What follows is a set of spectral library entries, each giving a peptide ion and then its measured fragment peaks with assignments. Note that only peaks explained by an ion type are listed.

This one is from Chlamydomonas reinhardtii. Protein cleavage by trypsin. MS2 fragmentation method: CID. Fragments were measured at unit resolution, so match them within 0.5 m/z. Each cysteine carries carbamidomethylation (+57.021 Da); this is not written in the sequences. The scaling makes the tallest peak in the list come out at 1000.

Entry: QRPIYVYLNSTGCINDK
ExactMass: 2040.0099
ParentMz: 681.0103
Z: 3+
msms:
- [376.24, 259, "y3"]
- [379.41, 107, "b6^2"]
- [460.76, 393, "b7^2"]
- [489.35, 120, "y4"]
- [504.93, 99, "y9^2"]
- [517.54, 987, "b8^2"]
- [561.39, 171, "y10^2"]
- [574.39, 436, "b9^2"]
- [609.07, 202, "b10-18^2"]
- [617.82, 393, "b10^2"]
- [642.98, 139, "y11^2"]
- [649.34, 234, "y5"]
- [658.40, 113, "b5"]
- [659.38, 456, "b11-18^2"]
- [668.80, 1000, "b11^2"]
- [697.11, 88, "b12^2"]
- [706.36, 775, "y6"]
- [707.35, 194, "y6+i"]
- [757.43, 378, "b6"]
- [758.46, 129, "b6+i"]
- [777.08, 221, "b13^2"]
- [807.37, 473, "y7"]
- [808.32, 164, "y7+i"]
- [833.68, 608, "b14^2"]
- [890.68, 352, "b15^2"]
- [894.40, 370, "y8"]
- [895.38, 130, "y8+i"]
- [920.51, 457, "b7"]
- [921.52, 182, "b7+i"]
- [948.20, 212, "b16^2 or y16-18^2"]
- [990.42, 157, "y9-18"]
- [991.41, 342, "y9-17"]
- [992.37, 120, "y9-17+i"]
- [1008.43, 494, "y9"]
- [1009.39, 216, "y9+i"]
- [1033.59, 172, "b8"]
- [1034.60, 101, "b8+i"]
- [1104.49, 90, "y10-17"]
Est. probability: 0.99

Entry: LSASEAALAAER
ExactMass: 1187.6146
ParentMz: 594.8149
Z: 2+
msms:
- [287.32, 68, "y2-17"]
- [375.34, 89, "y3"]
- [446.44, 145, "y4"]
- [559.33, 188, "y5 or b6"]
- [585.52, 1000, "prec-18^2"]
- [630.37, 109, "y6 or b7"]
- [701.41, 115, "y7"]
Est. probability: 0.99

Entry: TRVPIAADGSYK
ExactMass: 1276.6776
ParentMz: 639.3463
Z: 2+
msms:
- [310.23, 114, "y2"]
- [436.32, 120, "b4-18"]
- [454.24, 783, "y4"]
- [455.25, 111, "y4+i"]
- [539.47, 82, "a5"]
- [567.31, 307, "b5"]
- [568.35, 94, "b5+i"]
- [569.29, 145, "y5"]
- [621.38, 444, "b6-17"]
- [630.46, 1000, "prec-18^2"]
- [709.42, 130, "b7"]
- [711.37, 132, "y7"]
- [824.48, 829, "y8"]
- [825.48, 365, "y8+i"]
- [881.50, 73, "b9"]
- [921.50, 188, "y9"]
- [922.47, 110, "y9+i"]
- [950.51, 100, "b10-18"]
- [968.54, 255, "b10"]
- [969.52, 105, "b10+i"]
- [1020.53, 133, "y10"]
- [1131.61, 224, "b11"]
- [1132.58, 158, "b11+i"]
Est. probability: 0.99

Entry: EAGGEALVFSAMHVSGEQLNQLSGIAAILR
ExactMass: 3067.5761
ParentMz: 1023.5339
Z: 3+
msms:
- [543.42, 412, "y5"]
- [713.58, 630, "y7"]
- [800.60, 967, "y8"]
- [801.60, 384, "y8+i"]
- [913.67, 595, "y9"]
- [914.68, 345, "y9+i"]
- [953.68, 204, "y18^2"]
- [957.81, 459, "b19^2"]
- [1041.75, 250, "y10"]
- [1098.31, 384, "y21^2"]
- [1134.97, 271, "b22^2"]
- [1155.73, 630, "y11"]
- [1156.75, 474, "y11+i"]
- [1163.52, 333, "b12"]
- [1169.72, 214, "b23-18^2"]
- [1171.87, 940, "y22^2"]
- [1221.57, 728, "y23^2"]
- [1254.89, 228, "b25-18^2"]
- [1263.95, 643, "b25^2"]
- [1268.86, 285, "y12"]
- [1277.98, 528, "y24^2"]
- [1299.44, 387, "b26^2"]
- [1313.48, 298, "y25^2"]
- [1335.00, 431, "b27^2"]
- [1391.52, 1000, "b28^2"]
- [1434.88, 234, "y28^2"]
- [1448.11, 471, "b29^2"]
Est. probability: 0.99